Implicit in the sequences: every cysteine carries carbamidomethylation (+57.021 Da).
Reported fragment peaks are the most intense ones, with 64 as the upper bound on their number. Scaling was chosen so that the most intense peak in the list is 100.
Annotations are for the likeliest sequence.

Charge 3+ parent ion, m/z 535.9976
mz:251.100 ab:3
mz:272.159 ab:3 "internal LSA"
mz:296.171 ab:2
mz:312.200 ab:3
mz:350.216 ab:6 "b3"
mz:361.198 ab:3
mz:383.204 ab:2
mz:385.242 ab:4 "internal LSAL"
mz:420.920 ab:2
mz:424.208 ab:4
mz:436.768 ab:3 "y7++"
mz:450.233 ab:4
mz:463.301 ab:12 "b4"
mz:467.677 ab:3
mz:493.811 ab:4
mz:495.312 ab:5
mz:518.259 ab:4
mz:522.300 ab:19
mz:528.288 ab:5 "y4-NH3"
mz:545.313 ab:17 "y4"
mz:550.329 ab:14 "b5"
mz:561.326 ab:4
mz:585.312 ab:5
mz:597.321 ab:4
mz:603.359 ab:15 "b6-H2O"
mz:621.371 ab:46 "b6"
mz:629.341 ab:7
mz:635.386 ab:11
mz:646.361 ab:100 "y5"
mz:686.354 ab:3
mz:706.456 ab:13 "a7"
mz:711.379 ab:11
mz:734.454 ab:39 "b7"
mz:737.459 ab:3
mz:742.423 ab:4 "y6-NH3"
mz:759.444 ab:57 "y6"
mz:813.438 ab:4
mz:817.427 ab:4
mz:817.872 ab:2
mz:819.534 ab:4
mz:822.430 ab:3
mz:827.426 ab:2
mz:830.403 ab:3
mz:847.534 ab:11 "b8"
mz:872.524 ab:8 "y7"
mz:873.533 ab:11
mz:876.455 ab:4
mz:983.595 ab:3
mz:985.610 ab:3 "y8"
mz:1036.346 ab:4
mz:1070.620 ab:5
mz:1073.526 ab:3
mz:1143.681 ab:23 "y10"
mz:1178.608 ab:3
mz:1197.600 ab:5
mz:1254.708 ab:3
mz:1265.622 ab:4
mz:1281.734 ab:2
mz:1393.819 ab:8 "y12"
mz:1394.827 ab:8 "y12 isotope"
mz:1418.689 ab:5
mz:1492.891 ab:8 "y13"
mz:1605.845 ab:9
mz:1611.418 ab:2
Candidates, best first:
  LVHLSALIITQNKR (confidence 0.99)
Elemental formula: C72H128N22O19
Error: -1.0 ppm
Protein match: CST complex subunit CTC1 (Ctc1, Q5SUQ9)
Location: 230-243
Neutral mass: 1604.971 Da
Residues the ladder does not order: Q11-R14

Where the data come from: Source species: Mus musculus. Proteolytic enzyme: trypsin. Data acquired on timsTOF Pro. These are deconvoluted peaks, so an ion of higher charge, the precursor included, can appear at its 1+ m/z.